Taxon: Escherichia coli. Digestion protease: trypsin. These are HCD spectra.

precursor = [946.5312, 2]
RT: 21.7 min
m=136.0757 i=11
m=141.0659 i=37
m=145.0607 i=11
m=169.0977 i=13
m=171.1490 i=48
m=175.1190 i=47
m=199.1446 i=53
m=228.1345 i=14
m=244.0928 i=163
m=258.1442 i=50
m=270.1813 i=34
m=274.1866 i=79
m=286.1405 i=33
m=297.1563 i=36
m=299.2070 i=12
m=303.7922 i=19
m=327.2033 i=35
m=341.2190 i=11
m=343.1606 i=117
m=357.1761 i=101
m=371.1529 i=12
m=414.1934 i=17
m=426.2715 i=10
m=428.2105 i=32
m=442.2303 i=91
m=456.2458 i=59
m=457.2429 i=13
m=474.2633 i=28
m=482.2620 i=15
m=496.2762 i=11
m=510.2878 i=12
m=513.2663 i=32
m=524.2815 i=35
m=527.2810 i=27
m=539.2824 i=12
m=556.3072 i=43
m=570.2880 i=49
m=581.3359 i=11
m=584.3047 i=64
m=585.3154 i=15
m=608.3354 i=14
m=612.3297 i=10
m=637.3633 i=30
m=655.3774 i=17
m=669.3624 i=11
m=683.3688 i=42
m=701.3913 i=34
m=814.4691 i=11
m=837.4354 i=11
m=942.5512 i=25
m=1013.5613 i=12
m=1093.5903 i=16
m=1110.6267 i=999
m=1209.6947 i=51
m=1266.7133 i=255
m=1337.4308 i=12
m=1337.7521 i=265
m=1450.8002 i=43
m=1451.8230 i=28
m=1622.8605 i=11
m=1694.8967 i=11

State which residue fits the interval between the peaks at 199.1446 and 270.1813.
The residue mass of alanine (A) is 71.0371, which matches the gap of 71.0367.

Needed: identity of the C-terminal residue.
Arginine, symbol R.

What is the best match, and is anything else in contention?
VVAD(cam)IAGVPAQINIAEVR
Match confidence: high, 90%

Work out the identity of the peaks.
int(PA) (169.10), a2 (171.15), y1 (175.12), b2 (199.14), int(IN) (228.13), int(AD(cam)) (244.09), int(D(cam)I-CO) (258.14), b3 (270.18), y2 (274.19), int(D(cam)I) (286.14), int(PAQ) (297.16), int(INI) (341.22), int(VAD(cam)) (343.16), int(AD(cam)I) (357.18), int(AD(cam)IA) (428.21), b4 (442.23), int(VAD(cam)I) (456.25), y4-NH3 (457.24), y4 (474.26), int(PAQIN) (524.28), b6-H2O (608.34), int(PAQINI) (637.36), a7 (655.38), b7 (683.37), y6 (701.39), y7 (814.47), y8 (942.55), y9 (1013.56), y10-NH3 (1093.59), y10 (1110.63), y11 (1209.69), y12 (1266.71), y13 (1337.75), y15 (1622.86)

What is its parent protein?
Small ribosomal subunit protein uS3 (rpsC, P0A7V5), residues 90 to 107.

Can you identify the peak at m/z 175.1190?
The peak at m/z 175.1190 is assigned to y1, which represents the last residue (R), charge 1+.